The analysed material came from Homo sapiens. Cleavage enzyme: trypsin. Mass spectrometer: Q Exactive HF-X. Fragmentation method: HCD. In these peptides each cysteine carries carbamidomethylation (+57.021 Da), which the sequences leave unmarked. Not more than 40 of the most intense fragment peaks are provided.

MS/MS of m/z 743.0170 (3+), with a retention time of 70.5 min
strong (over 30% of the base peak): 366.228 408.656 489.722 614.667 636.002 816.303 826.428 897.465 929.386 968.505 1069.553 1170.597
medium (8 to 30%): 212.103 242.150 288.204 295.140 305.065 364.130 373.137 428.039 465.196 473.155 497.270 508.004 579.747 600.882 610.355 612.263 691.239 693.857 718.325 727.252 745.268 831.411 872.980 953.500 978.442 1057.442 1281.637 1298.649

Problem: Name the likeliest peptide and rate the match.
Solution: HS(ph)PAGSQALQTTAASELMSQK(+4)
ID confidence: near certain, 99%
Next best: none close

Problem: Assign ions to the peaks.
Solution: 366.23 y3 | 497.27 y4 | 610.36 y5 | 826.43 y7 | 897.47 y8 | 968.51 y9 | 1069.55 y10 | 1170.60 y11 | 1298.65 y12 | 305.07 b2 | 473.16 b4 | 745.27 b7 | 373.14 b7(2+) | 816.30 b8 | 408.66 b8(2+) | 929.39 b9 | 465.20 b9(2+) | 1057.44 b10 | 579.75 b11(2+) | 1281.64 y12-NH3 | 727.25 b7-H2O | 364.13 b7-H2O(2+) | 718.33 b8-H3PO4 | 831.41 b9-H3PO4 | 242.15 internal-LQ

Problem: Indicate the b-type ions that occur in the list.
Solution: b2, b4, b7, b8, b9, b10 and b11.

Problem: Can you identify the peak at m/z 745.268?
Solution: m/z 745.268 is labelled b7, which refers to the first 7 residues (HSPAGSQ), charge 1+.